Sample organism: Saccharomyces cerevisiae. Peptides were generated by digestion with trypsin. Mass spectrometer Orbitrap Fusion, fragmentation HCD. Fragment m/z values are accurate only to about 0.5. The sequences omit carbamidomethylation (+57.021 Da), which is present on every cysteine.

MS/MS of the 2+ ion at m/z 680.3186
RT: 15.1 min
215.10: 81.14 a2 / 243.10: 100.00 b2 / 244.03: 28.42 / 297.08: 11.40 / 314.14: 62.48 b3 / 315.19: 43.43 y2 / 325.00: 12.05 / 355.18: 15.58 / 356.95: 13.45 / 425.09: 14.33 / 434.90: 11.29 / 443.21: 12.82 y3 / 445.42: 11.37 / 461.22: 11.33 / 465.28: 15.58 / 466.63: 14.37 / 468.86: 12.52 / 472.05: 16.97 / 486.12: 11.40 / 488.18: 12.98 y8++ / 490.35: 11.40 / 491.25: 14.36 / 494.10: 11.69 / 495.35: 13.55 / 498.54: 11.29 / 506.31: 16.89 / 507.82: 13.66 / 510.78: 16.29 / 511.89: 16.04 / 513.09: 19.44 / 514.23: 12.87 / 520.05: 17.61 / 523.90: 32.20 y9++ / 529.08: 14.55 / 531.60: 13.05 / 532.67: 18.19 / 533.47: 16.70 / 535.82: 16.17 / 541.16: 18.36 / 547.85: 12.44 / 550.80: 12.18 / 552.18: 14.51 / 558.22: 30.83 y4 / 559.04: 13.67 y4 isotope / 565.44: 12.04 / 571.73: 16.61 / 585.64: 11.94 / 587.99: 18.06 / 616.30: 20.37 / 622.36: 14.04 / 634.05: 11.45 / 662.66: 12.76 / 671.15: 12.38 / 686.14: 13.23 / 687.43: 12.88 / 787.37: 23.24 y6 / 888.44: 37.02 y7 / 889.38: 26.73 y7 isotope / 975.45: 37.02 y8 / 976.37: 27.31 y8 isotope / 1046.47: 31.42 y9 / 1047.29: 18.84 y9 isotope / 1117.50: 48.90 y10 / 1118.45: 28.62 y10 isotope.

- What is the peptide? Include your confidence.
  IEAASTTQDQCK[+8.0142] [99%]

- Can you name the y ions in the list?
  y2, y3, y4, y6, y7, y8, y9 and y10.

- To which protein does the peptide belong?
  DNA-directed RNA polymerases I, II, and III subunit RPABC3 (RPB8, P20436), residues 26 to 37.

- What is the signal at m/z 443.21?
  That's y3 at m/z 443.21, in other words the last 3 residues (QCK), charge 1+.

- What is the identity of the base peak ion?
  Identity of m/z 243.10: b2 - the first 2 residues (IE), charge 1+.